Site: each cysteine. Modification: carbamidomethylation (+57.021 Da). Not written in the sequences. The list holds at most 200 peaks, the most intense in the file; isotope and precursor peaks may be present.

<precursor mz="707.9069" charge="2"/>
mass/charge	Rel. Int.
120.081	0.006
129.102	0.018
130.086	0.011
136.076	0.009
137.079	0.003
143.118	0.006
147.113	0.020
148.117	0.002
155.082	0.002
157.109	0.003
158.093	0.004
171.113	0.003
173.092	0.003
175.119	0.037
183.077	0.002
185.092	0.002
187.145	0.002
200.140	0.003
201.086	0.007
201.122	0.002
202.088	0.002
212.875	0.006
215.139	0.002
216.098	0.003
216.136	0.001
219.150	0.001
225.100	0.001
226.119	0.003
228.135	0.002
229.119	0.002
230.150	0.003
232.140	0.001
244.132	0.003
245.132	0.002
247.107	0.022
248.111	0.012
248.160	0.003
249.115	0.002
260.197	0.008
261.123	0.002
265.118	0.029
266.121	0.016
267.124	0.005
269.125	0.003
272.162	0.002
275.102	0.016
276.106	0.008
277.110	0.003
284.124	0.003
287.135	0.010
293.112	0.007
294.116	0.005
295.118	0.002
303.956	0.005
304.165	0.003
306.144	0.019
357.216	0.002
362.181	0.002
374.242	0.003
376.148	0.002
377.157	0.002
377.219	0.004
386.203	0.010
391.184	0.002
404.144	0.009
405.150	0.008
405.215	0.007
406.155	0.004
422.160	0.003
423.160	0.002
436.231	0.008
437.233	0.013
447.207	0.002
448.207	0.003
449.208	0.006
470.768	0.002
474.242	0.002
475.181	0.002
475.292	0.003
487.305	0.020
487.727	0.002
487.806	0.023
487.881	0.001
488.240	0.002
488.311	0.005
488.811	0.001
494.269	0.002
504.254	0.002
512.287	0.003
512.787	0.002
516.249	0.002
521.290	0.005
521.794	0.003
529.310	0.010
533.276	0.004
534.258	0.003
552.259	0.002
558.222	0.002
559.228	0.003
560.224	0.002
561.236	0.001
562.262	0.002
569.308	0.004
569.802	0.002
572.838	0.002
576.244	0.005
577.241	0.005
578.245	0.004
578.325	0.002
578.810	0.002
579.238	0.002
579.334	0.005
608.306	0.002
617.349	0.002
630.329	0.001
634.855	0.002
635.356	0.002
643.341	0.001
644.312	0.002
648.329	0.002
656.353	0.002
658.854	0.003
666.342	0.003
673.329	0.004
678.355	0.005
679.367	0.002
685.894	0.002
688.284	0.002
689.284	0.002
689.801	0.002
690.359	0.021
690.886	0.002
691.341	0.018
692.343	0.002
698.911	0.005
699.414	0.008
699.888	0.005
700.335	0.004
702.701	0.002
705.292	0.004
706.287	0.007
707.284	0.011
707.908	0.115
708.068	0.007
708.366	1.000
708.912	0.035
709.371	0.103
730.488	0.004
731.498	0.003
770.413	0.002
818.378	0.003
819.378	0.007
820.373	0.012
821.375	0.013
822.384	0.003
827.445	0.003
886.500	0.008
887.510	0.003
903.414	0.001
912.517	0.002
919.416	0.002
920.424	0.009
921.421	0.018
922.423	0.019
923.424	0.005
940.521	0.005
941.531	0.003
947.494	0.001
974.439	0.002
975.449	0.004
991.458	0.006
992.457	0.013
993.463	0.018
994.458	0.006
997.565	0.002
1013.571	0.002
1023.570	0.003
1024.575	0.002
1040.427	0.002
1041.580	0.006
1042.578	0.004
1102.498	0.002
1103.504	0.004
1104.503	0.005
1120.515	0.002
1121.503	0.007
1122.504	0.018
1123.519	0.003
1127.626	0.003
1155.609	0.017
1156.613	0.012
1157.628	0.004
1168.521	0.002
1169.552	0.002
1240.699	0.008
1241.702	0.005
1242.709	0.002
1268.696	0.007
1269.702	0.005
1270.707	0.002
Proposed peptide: GLTTRPGSGLTNIK, confident, 99%
Error: +3.7 ppm
Backbone bonds with an ion: 9 of 13
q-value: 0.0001
Source protein: Amyloid-beta precursor protein (APP, P05067)
Neutral mass: 1413.799 Da
Stretches of unproven order: G1-L2, T4-R5, P6-S8
Marked peaks:
* 129.102 = y1-H2O
* 130.086 = y1-NH3
* 143.118 = a2
* 147.113 = y1
* 148.117 = y1+i
* 171.113 = b2
* 260.197 = y2
* 272.162 = b3
* 357.216 = y3-NH3
* 374.242 = y3
* 405.215 = b9-H2O(2+)
* 470.768 = b10(2+)
* 475.292 = y4
* 512.287 = b5-NH3
* 521.290 = b11(2+)
* 521.794 = b11(2+)+i
* 529.310 = b5
* 569.308 = b12-H2O(2+)
* 569.802 = b12-NH3(2+)
* 634.855 = b13(2+)
* 635.356 = b13(2+)+i
* 698.911 = prec-H2O(2+)
* 699.414 = prec-H2O(2+)+i
* 707.908 = prec(2+)
* 770.413 = b8
* 827.445 = b9
* 886.500 = y9
* 887.510 = y9+i
* 940.521 = b10
* 941.531 = b10+i
* 1013.571 = a11
* 1023.570 = b11-H2O
* 1024.575 = b11-H2O+i
* 1041.580 = b11
* 1042.578 = b11+i
* 1127.626 = a12
* 1155.609 = b12
* 1156.613 = b12+i
* 1240.699 = a13
* 1241.702 = a13+i
* 1242.709 = a13+2i
* 1268.696 = b13
* 1269.702 = b13+i
* 1270.707 = b13+2i

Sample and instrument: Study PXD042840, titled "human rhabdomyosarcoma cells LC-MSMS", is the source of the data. The specimen is from Homo sapiens. Experimental condition: run type: blank. Protease used: trypsin. These are HCD spectra acquired on Q Exactive HF.